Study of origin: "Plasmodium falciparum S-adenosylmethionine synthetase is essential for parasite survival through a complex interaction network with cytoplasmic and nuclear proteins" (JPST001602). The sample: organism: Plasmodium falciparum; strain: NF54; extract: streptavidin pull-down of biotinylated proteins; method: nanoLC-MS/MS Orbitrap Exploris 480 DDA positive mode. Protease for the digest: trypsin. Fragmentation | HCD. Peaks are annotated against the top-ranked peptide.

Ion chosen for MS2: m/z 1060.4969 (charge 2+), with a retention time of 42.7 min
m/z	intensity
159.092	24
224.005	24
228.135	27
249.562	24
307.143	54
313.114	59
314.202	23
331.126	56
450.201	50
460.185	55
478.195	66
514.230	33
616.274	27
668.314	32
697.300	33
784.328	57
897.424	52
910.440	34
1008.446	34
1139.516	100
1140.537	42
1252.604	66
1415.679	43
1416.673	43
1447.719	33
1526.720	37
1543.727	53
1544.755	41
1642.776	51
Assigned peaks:
| m/z | ion |
|---|---|
| 228.135 | int(VQ) |
| 307.143 | y2 |
| 313.114 | b3-H2O |
| 331.126 | b3 |
| 450.201 | a4 |
| 460.185 | b4-H2O |
| 478.195 | b4 |
| 697.300 | y5 |
| 784.328 | y6 |
| 897.424 | y7 |
| 1008.446 | y8-NH3 |
| 1139.516 | y9 |
| 1252.604 | y10 |
| 1415.679 | y11 |
| 1416.673 | y11 M+1 |
| 1526.720 | y12-NH3 |
| 1543.727 | y12 |
| 1642.776 | y13 |
Best candidate: ESNFVQYINQLSNEFC(cam)K
Est. probability: 0.99
Other contenders: n/a
Modified residues: carbamidomethylation on C16; Chemical formula: C93H138N24O31S; Theoretical neutral mass: 2118.9681 Da; Precursor error: +5.3 ppm; Bonds covered: 10 of 16; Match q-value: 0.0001; Observed mass: 2118.979 Da; Residues whose order the peaks leave open: E1-N3, N9-Q10, N13-F15, C16-K17